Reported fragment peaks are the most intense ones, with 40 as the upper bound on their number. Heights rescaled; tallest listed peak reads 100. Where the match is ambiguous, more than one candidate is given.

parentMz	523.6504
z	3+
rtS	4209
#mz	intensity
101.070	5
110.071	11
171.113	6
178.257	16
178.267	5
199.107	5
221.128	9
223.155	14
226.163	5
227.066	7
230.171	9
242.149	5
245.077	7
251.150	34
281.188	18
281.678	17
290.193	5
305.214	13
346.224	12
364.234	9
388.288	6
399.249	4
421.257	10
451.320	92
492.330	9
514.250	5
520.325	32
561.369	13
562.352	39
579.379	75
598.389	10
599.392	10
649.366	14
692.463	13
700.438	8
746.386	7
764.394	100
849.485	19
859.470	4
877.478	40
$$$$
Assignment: HLLGVEDLLQK[TMTpro]
Chance of being right: 0.99
Formula: C65[13C]7H122N16[15N]2O20; Calculated monoisotopic mass: 1567.9258 Da; Error: +2.3 ppm; Cleavages seen: 9 of 10; Source protein: Spectrin beta chain, non-erythrocytic 1 (Sptbn1, Q62261); Species: Mus musculus; Observed mass: 1567.929 Da
Annotation:
y1 451.320
y1^2 226.163
y2 579.379
y2^2 290.193
y3 692.463
b2 251.150
b3 364.234
b4 421.257
b5 520.325
b6 649.366
b7 764.394
b8 877.478
y2-H2O 561.369
y2-NH3 562.352
y2-NH3^2 281.678
b3-H2O 346.224
b7-H2O 746.386
b8-H2O 859.470
a2 223.155
a5 492.330
a8 849.485
internal LG 171.113
internal ED-H2O 227.066
internal LQ 242.149
internal ED 245.077
Imm-Q 101.070
Imm-H 110.071
tag ion 305.214

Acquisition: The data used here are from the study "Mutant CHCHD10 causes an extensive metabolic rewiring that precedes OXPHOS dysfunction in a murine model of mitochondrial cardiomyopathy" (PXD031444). Sample source (organism): Mus musculus. Experimental condition: material: heart. The protein sample was treated with trypsin for digestion. MS/MS on Orbitrap Fusion Lumos, fragmentation by HCD.